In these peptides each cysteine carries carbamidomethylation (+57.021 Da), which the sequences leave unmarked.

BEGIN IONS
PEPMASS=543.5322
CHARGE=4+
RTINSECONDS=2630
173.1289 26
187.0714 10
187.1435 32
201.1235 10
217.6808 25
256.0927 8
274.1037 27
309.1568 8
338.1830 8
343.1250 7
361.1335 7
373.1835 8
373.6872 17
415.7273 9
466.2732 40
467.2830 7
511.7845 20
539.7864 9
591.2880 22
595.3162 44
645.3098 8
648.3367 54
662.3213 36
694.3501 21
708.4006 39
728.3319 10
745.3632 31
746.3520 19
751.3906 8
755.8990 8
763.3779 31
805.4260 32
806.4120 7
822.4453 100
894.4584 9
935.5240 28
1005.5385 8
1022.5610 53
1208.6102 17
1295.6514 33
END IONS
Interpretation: FGKGSNATISGESLNLEYRK
Certainty: almost certain
Other contenders: n/a
Mods: none
Monoisotopic mass: 2170.1018 Da
Error: -1.0 ppm
Share of listed intensity explained: 78%
Backbone bonds with an ion: 11 of 19
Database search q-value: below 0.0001
Measured neutral mass: 2170.100 Da
Ions assigned:
173.1289 internal IS-CO
187.0714 internal GE
201.1235 internal IS
256.0927 internal SGE-H2O
274.1037 internal SGE
361.1335 internal SGES
373.1835 b4-NH3
466.2732 y3
511.7845 y8^2+
591.2880 b6
595.3162 y4
648.3367 y11^2+
662.3213 b7
708.4006 y5
745.3632 b8-H2O
746.3520 b8-NH3
763.3779 b8
805.4260 y6-NH3
822.4453 y6
935.5240 y7
1005.5385 y8-NH3
1022.5610 y8
1208.6102 y10
1295.6514 y11

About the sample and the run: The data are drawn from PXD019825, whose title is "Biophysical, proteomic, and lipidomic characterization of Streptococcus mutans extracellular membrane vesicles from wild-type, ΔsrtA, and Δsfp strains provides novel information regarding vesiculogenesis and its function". The biological source of the sample is Streptococcus mutans serotype C. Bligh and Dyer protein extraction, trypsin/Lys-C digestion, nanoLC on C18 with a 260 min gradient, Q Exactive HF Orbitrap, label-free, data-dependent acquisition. Conditions of this sample: material: cytoplasmic membrane; medium: Terleckyj defined medium; genotype: srtA deletion. The proteins had been digested by trypsin. Measured on Q Exactive HF.